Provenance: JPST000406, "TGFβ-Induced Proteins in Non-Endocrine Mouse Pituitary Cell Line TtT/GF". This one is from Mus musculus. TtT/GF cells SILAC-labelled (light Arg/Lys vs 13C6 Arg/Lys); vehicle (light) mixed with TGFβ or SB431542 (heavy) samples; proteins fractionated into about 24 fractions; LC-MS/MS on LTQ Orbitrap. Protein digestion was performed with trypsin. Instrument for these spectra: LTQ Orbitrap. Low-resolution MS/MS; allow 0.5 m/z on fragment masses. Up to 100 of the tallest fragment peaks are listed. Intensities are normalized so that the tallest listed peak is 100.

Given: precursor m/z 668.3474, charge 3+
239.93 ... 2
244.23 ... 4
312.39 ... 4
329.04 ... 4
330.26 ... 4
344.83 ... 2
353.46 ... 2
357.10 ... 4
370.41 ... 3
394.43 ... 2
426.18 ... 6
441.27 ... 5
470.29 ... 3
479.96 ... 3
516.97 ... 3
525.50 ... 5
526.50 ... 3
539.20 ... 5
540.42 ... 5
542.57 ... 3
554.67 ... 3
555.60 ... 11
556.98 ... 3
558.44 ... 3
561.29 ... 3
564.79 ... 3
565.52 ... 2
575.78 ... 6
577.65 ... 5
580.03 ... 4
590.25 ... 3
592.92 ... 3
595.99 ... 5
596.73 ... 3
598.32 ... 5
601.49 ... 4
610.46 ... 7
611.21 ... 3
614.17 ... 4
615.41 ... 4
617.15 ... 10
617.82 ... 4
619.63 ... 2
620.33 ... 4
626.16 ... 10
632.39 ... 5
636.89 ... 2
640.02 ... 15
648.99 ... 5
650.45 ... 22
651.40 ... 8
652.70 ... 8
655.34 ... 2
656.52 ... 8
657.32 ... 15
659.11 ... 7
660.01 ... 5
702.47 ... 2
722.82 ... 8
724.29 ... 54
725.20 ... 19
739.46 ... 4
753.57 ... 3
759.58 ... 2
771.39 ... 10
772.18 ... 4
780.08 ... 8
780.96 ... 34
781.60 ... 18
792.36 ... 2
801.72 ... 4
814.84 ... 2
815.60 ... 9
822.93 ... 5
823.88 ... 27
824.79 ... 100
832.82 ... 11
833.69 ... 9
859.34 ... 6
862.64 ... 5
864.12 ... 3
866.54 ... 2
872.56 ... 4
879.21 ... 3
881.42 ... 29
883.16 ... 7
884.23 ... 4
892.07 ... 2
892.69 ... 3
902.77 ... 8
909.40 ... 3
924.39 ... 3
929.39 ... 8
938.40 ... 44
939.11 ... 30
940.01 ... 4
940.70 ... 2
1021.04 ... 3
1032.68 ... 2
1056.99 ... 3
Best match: GADLSLVDSLGHNALHYSK(+6.02)
ID confidence: 99%
PTMs: a heavy SILAC label on K19
Formula: C81[13C]6H137N25O29
Error: -0.6 ppm
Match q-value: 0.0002
Neutral mass: 2002.020 Da
Order not shown by the fragments: G1-A2, S5-V7, S9-L10, G11-N13, A14-K19
Annotation: 724.29 y6, 938.40 y17++, 823.88 y15++, 725.20 y6 iso1, 617.15 y11++, 771.39 b8, 656.52 b7, 244.23 b3, 357.10 b4, 1032.68 y9